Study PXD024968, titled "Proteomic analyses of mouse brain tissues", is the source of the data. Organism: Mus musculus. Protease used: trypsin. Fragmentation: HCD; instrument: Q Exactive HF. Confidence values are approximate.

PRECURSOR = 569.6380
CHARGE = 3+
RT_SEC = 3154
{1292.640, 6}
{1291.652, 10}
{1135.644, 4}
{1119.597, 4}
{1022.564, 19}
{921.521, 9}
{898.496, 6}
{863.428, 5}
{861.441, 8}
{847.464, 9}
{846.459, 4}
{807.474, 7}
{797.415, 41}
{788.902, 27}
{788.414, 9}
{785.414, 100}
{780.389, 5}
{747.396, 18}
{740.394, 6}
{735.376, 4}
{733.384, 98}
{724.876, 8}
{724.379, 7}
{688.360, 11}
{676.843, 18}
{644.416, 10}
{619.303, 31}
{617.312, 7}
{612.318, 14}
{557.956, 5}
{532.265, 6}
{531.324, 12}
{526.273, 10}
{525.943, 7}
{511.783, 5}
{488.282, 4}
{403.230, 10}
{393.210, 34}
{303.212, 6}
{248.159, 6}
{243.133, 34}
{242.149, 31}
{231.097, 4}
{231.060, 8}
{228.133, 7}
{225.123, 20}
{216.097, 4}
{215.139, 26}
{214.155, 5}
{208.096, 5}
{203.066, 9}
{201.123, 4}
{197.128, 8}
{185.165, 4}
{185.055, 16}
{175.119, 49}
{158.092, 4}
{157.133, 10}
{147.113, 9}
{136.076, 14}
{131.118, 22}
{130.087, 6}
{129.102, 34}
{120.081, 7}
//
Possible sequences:
#1 IQLELNQVKSEIDR with a sodium ion in place of a proton (+21.982 Da) (unlocalised) [strong, 90%]
Neutral mass: 1705.892 Da
Assigned peaks: 175.119 y1 +R, 403.230 y3 +ID, 532.265 y4 +E, 619.303 y5 +S, 747.396 y6 +K, 846.459 y7 +V, 676.843 y11++, 797.415 y13++ +QL, 242.149 b2 +IQ, 733.384 b6, 861.441 b7 +Q, 158.092 y1-NH3, 724.379 y12-H2O++, 724.876 y12-NH3++, 788.414 y13-H2O++, 788.902 y13-NH3++, 225.123 b2-NH3, 214.155 a2, 215.139 internal EI-CO, 228.133 internal LN, 243.133 internal EI